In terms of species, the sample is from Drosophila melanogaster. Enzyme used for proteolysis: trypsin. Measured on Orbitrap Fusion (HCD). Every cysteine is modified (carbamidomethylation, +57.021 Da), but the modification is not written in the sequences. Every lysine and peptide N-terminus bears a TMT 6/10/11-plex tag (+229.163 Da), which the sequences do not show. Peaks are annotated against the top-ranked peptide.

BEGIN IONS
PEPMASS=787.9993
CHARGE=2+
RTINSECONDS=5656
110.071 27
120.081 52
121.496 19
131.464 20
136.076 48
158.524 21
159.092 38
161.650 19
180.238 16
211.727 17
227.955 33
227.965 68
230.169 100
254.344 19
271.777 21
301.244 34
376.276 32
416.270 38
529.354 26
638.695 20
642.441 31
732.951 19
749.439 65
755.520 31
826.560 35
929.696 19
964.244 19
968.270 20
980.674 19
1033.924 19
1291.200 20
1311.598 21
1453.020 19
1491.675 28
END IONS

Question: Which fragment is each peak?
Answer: 120.081 = imm F, 230.169 = intact tag, 301.244 = a(1), 376.276 = y(1), 416.270 = b(2), 529.354 = b(3), 642.441 = b(4), 749.439 = y(4), 755.520 = b(5), 826.560 = b(6)

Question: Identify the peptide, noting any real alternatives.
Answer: VSLLLAPFEK (prob. 99%)

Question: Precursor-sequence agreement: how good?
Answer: Expected m/z 787.9997; deviation -0.5 ppm.

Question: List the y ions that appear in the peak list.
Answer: y1 and y4.

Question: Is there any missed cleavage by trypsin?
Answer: Zero missed sites.

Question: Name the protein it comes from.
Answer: Protein brunelleschi (brun, Q9VIL0), residues 220 to 229.